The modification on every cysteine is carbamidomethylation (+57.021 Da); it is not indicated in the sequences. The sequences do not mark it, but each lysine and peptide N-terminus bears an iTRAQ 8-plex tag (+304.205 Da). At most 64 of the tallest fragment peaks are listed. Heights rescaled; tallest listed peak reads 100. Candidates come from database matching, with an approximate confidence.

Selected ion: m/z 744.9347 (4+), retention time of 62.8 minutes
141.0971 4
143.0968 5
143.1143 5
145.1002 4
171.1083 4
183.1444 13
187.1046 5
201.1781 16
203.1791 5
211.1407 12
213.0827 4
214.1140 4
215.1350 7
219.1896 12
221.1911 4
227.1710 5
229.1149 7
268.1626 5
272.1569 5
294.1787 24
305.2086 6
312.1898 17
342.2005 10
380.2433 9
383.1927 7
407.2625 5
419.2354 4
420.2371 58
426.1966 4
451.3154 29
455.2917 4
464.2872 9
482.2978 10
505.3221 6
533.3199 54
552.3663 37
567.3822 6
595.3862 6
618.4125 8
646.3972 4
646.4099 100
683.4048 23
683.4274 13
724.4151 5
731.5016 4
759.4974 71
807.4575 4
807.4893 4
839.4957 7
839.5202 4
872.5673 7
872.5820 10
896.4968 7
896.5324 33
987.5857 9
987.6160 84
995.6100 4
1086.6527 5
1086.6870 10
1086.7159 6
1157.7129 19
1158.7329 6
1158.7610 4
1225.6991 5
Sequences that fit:
1. DILLLDVAPLTLGIETVGGVMTK | confident
Elemental formula: C121[13C]14H234N30[15N]2O39S | Precursor error: -11.6 ppm | Cleavages seen: 14 of 22 | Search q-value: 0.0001 | Order not shown by the fragments: P9-I14, E15-V17, G19-V20
Marked peaks: [(342.20, "y3 2+"), (383.19, "internal DVAP"), (420.24, "b1"), (451.32, "y1"), (455.29, "internal LLLD"), (482.30, "internal PLTLG"), (505.32, "a2"), (533.32, "b2"), (552.37, "y2"), (595.39, "internal PLTLGI"), (618.41, "a3"), (646.41, "b3"), (683.40, "y3"), (731.50, "a4"), (759.50, "b4"), (839.50, "y5"), (872.58, "b5"), (896.53, "y6"), (987.62, "b6"), (1086.69, "b7"), (1157.71, "b8"), (1225.70, "y9")]

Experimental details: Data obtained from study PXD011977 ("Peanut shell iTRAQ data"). Sample: Arachis hypogaea. The sample: run type: fraction series; material: shell; extract: high-pH reversed-phase peptide fraction; itraq channels: mixed treatment conditions. Digestion protease: trypsin. Instrument used: TripleTOF 5600.